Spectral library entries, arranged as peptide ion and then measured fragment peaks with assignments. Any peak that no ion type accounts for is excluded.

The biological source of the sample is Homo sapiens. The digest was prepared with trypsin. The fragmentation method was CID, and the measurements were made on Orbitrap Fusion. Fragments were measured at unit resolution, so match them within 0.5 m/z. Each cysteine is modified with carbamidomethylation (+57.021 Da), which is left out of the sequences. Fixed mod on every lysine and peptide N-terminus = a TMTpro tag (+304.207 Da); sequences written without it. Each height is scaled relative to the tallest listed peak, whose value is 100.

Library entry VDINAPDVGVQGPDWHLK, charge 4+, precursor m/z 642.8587
(409.33 17) = b5(2+),
(444.25 2) = y4(2+),
(451.35 5) = y1,
(519.34 4) = b2,
(550.57 23) = y6(2+),
(564.98 22) = b8(2+),
(579.10 61) = y7(2+),
(585.03 100) = y13(3+),
(593.50 24) = b9(2+),
(608.63 16) = y14(3+),
(632.44 4) = b3,
(692.67 14) = y9(2+),
(721.12 45) = y10(2+),
(735.60 17) = b12(2+),
(746.50 9) = b4,
(747.44 2) = b4 isotope,
(770.62 4) = y11(2+),
(817.51 34) = b5,
(818.53 16) = b5 isotope,
(876.72 43) = y13(2+),
(1029.57 2) = b7,
(1030.57 2) = b7 isotope
ID confidence: 0.99

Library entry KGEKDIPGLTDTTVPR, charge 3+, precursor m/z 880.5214
(573.36 32) = y5,
(574.28 7) = y5 isotope,
(735.93 100) = b5(2+),
(792.69 47) = b6(2+),
(959.58 4) = y9,
(1034.31 51) = b11(2+),
(1056.64 38) = y10,
(1057.58 15) = y10 isotope,
(1135.37 4) = b13(2+),
(1169.67 40) = y11,
(1170.69 20) = y11 isotope,
(1232.97 11) = b15(2+)
ID confidence: 0.99

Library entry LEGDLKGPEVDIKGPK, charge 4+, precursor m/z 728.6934
(451.37 19) = y1,
(548.49 19) = y2,
(576.03 100) = y5(2+),
(605.45 35) = y3,
(633.14 45) = b6(2+),
(710.05 10) = b8(2+),
(719.45 45) = b4,
(720.51 20) = b4 isotope,
(770.06 56) = b13(3+),
(824.75 55) = y10(2+),
(832.63 35) = b5,
(881.77 85) = b11(2+),
(1019.78 22) = y4-H2O
ID confidence: 0.85

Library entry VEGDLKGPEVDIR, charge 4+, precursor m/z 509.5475
(288.23 13) = y2,
(364.84 70) = y6(2+),
(393.36 84) = y7(2+),
(403.23 5) = y3,
(406.68 13) = y8(3+),
(409.94 45) = b5(2+),
(502.36 4) = y4,
(609.57 27) = y8(2+),
(626.10 100) = b6(2+),
(631.49 3) = y5,
(654.56 78) = b7(2+),
(705.42 18) = b4,
(706.43 7) = b4 isotope,
(728.43 29) = y6,
(729.40 13) = y6 isotope,
(785.42 27) = y7,
(786.40 15) = y7 isotope,
(818.47 4) = b5
ID confidence: 0.99

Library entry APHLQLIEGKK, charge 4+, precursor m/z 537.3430
(376.23 11) = b1,
(426.36 75) = b5(2+),
(451.33 23) = y1,
(470.84 58) = y3(2+),
(483.05 100) = b6(2+),
(530.46 60) = b7-H2O(2+),
(592.05 98) = y5(2+),
(648.64 86) = y6(2+),
(712.58 22) = y7(2+),
(769.20 12) = y8(2+)
ID confidence: 0.99

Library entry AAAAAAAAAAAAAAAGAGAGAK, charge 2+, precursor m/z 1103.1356
(451.44 27) = y1,
(518.34 19) = b3,
(522.42 23) = y2,
(579.47 50) = y3,
(589.43 18) = b4,
(650.47 20) = y4,
(660.41 27) = b5,
(707.48 61) = y5,
(708.44 26) = y5 isotope,
(731.47 31) = b6,
(778.51 27) = y6,
(802.58 38) = b7,
(835.62 100) = y7,
(836.57 44) = y7 isotope,
(873.48 47) = b8,
(874.55 20) = b8 isotope,
(906.61 65) = y8,
(907.68 38) = y8 isotope,
(944.61 72) = b9,
(945.68 41) = b9 isotope,
(977.70 75) = y9,
(978.62 42) = y9 isotope,
(1015.68 70) = b10,
(1016.66 40) = b10 isotope,
(1048.66 56) = y10,
(1049.69 31) = y10 isotope,
(1086.68 78) = b11,
(1087.64 47) = b11 isotope,
(1094.11 19) = precursor-H2O(2+),
(1119.78 53) = y11,
(1120.69 28) = y11 isotope,
(1157.74 67) = b12,
(1158.77 38) = b12 isotope,
(1190.85 39) = y12,
(1191.74 35) = y12 isotope,
(1228.79 77) = b13,
(1229.75 54) = b13 isotope,
(1261.84 55) = y13,
(1262.88 37) = y13 isotope,
(1299.86 66) = b14,
(1300.86 49) = b14 isotope,
(1332.89 19) = y14,
(1370.90 67) = b15,
(1371.91 46) = b15 isotope,
(1403.98 30) = y15,
(1427.88 29) = b16,
(1428.94 23) = b16 isotope,
(1474.94 18) = y16,
(1475.90 19) = y16 isotope,
(1498.85 28) = b17,
(1499.88 30) = b17 isotope,
(1627.03 32) = b19,
(1628.09 22) = b19 isotope
ID confidence: 0.99